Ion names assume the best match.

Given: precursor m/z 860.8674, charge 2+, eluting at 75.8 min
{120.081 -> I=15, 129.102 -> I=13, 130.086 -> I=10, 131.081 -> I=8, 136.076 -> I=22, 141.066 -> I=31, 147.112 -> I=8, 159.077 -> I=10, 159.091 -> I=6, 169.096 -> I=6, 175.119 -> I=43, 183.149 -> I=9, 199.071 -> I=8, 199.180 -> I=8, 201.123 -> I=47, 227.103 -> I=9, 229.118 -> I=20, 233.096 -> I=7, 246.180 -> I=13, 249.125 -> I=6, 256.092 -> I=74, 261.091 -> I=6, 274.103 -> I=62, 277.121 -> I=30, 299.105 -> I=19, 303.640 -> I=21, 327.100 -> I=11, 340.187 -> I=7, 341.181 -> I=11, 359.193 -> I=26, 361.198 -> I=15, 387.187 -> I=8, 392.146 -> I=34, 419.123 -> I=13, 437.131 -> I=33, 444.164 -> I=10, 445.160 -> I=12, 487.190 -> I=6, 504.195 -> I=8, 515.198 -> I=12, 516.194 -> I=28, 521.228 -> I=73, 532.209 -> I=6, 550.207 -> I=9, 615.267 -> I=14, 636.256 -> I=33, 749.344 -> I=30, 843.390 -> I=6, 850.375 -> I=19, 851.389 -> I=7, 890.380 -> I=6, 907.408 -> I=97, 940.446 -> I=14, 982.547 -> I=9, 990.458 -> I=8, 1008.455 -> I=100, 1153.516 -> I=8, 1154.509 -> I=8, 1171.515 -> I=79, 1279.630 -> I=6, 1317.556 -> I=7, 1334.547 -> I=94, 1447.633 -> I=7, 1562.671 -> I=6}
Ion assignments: 131.081 a_2, 136.076 Y immonium, 141.066 b_2-H2O, 159.077 b_2, 159.091 W immonium, 175.119 y_1, 201.123 DI-CO internal, 229.118 DI internal, 249.125 IM[Dioxidation]-CO internal, 256.092 b_3-H2O, 274.103 b_3, 277.121 IM[Dioxidation] internal, 299.105 M[Dioxidation]Y-CO internal, 327.100 M[Dioxidation]Y internal, 359.193 a_4, 361.198 y_2, 387.187 b_4, 392.146 DIM[Dioxidation] internal, 521.228 y_3, 532.209 b_5-H2O, 636.256 y_4, 749.344 y_5, 890.380 y_7-NH3, 907.408 y_7, 1008.455 y_8, 1153.516 y_9-H2O, 1171.515 y_9, 1334.547 y_10, 1447.633 y_11, 1562.671 y_12
First choice: GTDIM[Dioxidation]YTGTLDC[Carbamidomethyl]WR [good, 90%]
Modifications: dioxidation on M5 and carbamidomethylation on C12; Calculated monoisotopic mass: 1719.7233 Da; Matched intensity: 73%; Bonds covered: 11 of 13; From protein: ADP/ATP translocase 2 (SLC25A5, P05141); Location: 246-259; Taxon: Homo sapiens; Neutral mass: 1719.720 Da

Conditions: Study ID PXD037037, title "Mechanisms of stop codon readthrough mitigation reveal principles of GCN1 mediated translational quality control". Species in the dataset: Caenorhabditis elegans and Homo sapiens. Peptides were generated by digestion with trypsin. Instrument used: Q Exactive HF. Fragmentation used: HCD.